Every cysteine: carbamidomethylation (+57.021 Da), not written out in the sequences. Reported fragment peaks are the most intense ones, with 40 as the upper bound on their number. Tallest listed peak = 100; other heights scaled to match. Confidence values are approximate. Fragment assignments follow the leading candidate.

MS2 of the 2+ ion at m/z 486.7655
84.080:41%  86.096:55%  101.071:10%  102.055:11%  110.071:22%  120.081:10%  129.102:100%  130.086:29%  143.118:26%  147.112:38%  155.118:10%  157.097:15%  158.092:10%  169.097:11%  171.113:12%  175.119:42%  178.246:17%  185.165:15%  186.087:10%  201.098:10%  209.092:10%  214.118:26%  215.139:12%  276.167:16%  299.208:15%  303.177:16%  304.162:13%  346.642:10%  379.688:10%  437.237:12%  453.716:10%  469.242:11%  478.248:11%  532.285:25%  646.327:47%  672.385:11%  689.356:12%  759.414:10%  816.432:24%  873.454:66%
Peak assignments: 175.119 y1, 276.167 y2, 532.285 y4, 646.327 y5, 759.414 y6, 816.432 y7, 873.454 y8, 157.097 b2, 214.118 b3, 158.092 y1-NH3, 129.102 a2, 478.248 parent-NH3++, 143.118 int. GL-CO, 171.113 int. GL, 86.096 imm(L/I), 101.071 imm(Q)
Call: VGGLNQQTR
Estimated confidence: 99%
Modified residues: none
Matched intensity: 58%
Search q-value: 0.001
Residues the ladder does not order: none

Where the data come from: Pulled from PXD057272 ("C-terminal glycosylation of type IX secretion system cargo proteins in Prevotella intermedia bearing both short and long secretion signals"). The sample was obtained from Prevotella intermedia ATCC 25611 = DSM 20706. Sample details: strain: ATCC 25611; medium: brain-heart infusion and tryptic soy broth with hemin, vitamin K and cysteine; time: 24 h growth. Proteins were digested with trypsin. Instrument for these spectra: Orbitrap Fusion Lumos.